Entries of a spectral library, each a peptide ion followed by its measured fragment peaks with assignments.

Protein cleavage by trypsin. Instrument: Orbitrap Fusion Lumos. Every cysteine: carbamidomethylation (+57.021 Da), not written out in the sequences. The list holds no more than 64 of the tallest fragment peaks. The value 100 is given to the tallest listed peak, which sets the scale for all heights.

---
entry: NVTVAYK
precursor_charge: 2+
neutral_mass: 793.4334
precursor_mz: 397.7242
MZ: [110.071,127.086,129.102,130.086,136.076,141.102,145.097,147.113,152.070,169.097,171.112,173.093,173.128,175.119,183.112,185.103,186.123,197.092,201.123,204.134,207.112,214.118,223.155,235.107,236.106,253.117,256.128,272.160,281.113,282.181,285.634,292.165,297.154,310.175,319.162,334.176,338.171,345.695,352.188,362.173,380.180,380.696,381.212,391.199,407.228,428.188,432.244,435.223,451.216,480.281,552.248,563.319,581.328,584.288,591.312,594.270,612.282,622.319,630.292,672.373,680.404,690.381,693.357,742.370]
intensity: [7,15,23,14,14,21,9,33,2,19,2,3,19,2,3,3,100,2,23,5,9,11,2,4,2,4,2,32,7,4,2,9,3,65,5,2,4,2,2,2,3,14,60,2,5,3,3,2,10,21,14,2,53,6,2,18,72,3,5,3,4,11,2,2]
assignment: [null,null,"y1-H2O+","y1-NH3+","immonium Y",null,null,"y1+",null,null,"internal VA",null,"internal VT-CO",null,"internal VT-H2O",null,"a2+","b2-NH3+","internal VT",null,"internal AY-CO","b2+",null,"internal AY",null,null,null,"internal TVA",null,null,null,"y2-H2O+","b3-H2O+","y2+",null,"internal VAY",null,null,null,null,null,null,"y3+",null,null,null,null,"internal TVAY",null,"y4+",null,"y5-H2O+","y5+",null,null,null,null,null,null,null,null,null,null,null]
Conf.: 99%

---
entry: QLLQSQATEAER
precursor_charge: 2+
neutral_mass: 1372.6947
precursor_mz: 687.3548
MZ: [101.071,110.071,143.118,169.097,175.119,196.144,197.128,214.155,224.114,224.140,240.171,242.150,251.139,252.109,268.165,283.140,304.163,338.205,351.140,355.234,360.197,375.199,392.204,392.739,403.173,408.224,420.197,452.260,453.244,461.253,461.766,465.278,501.245,504.241,517.289,545.282,546.308,562.310,574.331,590.304,605.287,676.324,679.376,767.442,784.465,804.389,891.415,921.525,1001.489,1002.449,1018.540,1019.470,1035.562,1035.573,1089.575,1106.604,1117.580,1132.560,1186.632,1203.656,1215.661,1311.710,1328.740,1355.697]
intensity: [2,5,35,2,7,3,4,7,3,3,3,6,2,3,3,8,2,4,3,4,3,3,10,2,2,4,9,2,7,7,2,1,2,2,2,4,2,8,5,7,5,6,3,3,95,5,21,18,2,4,2,13,11,4,1,23,5,14,17,100,8,5,16,12]
assignment: ["a1+",null,null,null,"y1+",null,null,"a2+",null,"b2-H2O+",null,"b2+",null,null,null,null,"y2+","b3-NH3+",null,"b3+",null,"y3+",null,null,null,null,null,null,null,null,null,"b4-H2O+",null,"y4+",null,null,null,null,null,null,"y5+","y6+",null,null,null,"y7+","y8+",null,null,"y9-NH3+",null,"y9+",null,null,null,null,null,"y10+",null,null,null,null,null,null]
Conf.: 99%

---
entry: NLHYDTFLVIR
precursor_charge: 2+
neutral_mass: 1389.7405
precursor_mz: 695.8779
MZ: [110.071,120.080,136.075,138.066,155.117,158.092,175.118,183.113,200.139,223.155,228.134,233.139,234.123,251.150,261.133,271.176,273.134,288.202,298.139,301.128,320.168,329.090,330.155,331.139,347.182,348.165,365.192,371.157,387.269,398.145,416.154,442.200,477.232,500.356,511.220,528.257,576.302,587.303,643.845,647.423,664.273,678.358,748.470,777.352,845.482,863.497,876.418,891.406,989.508,1004.472,1008.557,1009.543,1026.559,1036.542,1103.552,1145.610,1163.618,1241.665,1268.668,1276.706,1338.683,1356.696,1373.717,1390.740]
intensity: [42,1,3,2,2,1,11,3,16,1,1,4,2,4,2,3,10,3,4,12,2,1,4,1,15,5,21,2,3,2,2,1,1,4,2,1,1,3,5,5,1,3,29,3,3,51,3,2,2,2,2,2,100,4,1,4,89,3,1,3,5,3,5,12]
assignment: ["immonium H","immonium F","immonium Y",null,null,"y1-NH3+","y1+",null,"a2+","internal LH-CO","b2+",null,null,"internal LH",null,"y2-NH3+","internal HY-CO","y2+",null,"internal HY",null,null,null,null,"b3-H2O+","b3-NH3+","b3+",null,"y3+",null,"internal HYD",null,"internal DTFL","y4+",null,"b4+",null,null,null,"y5+",null,null,"y6+",null,"y7-H2O+","y7+",null,null,null,"b8+","y8-H2O+",null,"y8+",null,"b9+","y9-H2O+","y9+",null,null,"y10+",null,null,null,"prec+"]
Conf.: 99%

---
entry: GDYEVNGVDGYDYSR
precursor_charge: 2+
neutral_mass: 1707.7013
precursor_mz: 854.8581
MZ: [127.050,136.076,158.092,172.072,173.056,175.119,183.113,201.123,211.108,227.102,245.124,251.103,262.151,265.118,271.140,272.123,279.097,290.114,293.113,302.098,308.124,318.108,325.150,325.188,336.118,383.154,390.169,392.183,407.199,408.141,408.191,419.155,425.214,437.166,447.149,451.145,465.161,491.214,519.209,523.215,536.235,540.242,546.220,564.230,589.225,661.247,703.304,718.272,743.305,760.326,857.344,858.329,875.353,974.421,1013.427,1031.443,1127.482,1128.460,1145.485,1156.458,1227.530,1244.554,1355.578,1373.597]
intensity: [2,100,2,3,3,10,3,4,3,4,4,8,8,11,5,4,5,6,43,5,3,3,2,2,32,4,5,5,3,5,3,4,44,11,5,4,22,2,6,4,3,12,3,4,2,3,5,3,2,74,2,4,49,12,3,43,2,18,66,3,6,27,3,5]
assignment: [null,"immonium Y","y1-NH3+","internal NG","b2+","y1+",null,null,null,null,"y2-NH3+","internal YS","y2+","internal YE-CO","internal VNG","internal GVD","internal DY",null,"internal YE",null,"a3+","b3-H2O+",null,null,"b3+",null,null,"internal YEV","y3-H2O+","internal DYE","y3-NH3+",null,"y3+","a4+","b4-H2O+","internal DGYD","b4+",null,null,"y4-NH3+","a5+","y4+","b5-H2O+","b5+",null,"b6-NH3+","y5+","b7-NH3+","y6-NH3+","y6+","y7-H2O+","y7-NH3+","y7+","y8+","y9-H2O+","y9+","y10-H2O+","y10-NH3+","y10+",null,"y11-NH3+","y11+","y12-H2O+","y12+"]
Conf.: 99%